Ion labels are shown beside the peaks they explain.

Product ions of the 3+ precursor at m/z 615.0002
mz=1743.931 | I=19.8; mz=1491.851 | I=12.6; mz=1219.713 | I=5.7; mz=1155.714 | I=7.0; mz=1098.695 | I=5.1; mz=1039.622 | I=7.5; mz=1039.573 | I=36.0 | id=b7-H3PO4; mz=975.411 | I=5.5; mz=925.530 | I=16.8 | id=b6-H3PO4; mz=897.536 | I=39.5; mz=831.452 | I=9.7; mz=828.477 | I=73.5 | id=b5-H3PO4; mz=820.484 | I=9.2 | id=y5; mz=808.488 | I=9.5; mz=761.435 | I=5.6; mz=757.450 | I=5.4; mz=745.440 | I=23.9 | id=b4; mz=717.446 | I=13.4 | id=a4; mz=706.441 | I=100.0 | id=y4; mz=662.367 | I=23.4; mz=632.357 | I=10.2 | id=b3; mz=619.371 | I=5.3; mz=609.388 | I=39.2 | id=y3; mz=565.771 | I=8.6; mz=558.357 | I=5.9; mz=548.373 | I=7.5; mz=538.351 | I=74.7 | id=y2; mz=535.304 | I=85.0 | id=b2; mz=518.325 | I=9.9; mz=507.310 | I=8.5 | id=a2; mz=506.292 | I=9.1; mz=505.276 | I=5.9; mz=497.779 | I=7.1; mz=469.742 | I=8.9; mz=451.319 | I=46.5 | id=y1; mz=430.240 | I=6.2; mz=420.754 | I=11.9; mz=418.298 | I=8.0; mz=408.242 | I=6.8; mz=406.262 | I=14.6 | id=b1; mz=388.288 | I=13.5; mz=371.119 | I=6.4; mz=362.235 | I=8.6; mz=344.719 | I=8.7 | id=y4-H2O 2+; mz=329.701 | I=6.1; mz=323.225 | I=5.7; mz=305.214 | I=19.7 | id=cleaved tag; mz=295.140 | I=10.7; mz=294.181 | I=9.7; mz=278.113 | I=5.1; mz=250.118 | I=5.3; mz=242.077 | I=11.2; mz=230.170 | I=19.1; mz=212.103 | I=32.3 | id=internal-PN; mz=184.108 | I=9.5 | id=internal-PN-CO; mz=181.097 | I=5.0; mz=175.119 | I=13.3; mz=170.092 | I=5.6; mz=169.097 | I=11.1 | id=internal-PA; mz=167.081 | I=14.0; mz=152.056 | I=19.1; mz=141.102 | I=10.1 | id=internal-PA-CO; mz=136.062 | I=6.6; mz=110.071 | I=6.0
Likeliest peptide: [+304.2071]-TEPLT[+79.9663]PNPASK[+304.2071] (prob. 0.99)
Monoisotopic mass: 1841.9785 Da | Error: +0.1 ppm | Share of listed intensity explained: 60% | Protein's organism: Mus musculus

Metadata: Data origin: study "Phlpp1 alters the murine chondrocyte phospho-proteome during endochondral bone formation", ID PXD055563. Source species: Mus musculus. Conditions of this sample: material: chondrocytes; extract: phosphopeptide enriched (Fe-NTA); fraction: 07. Digestion was done with trypsin. MS used: Orbitrap Fusion Lumos.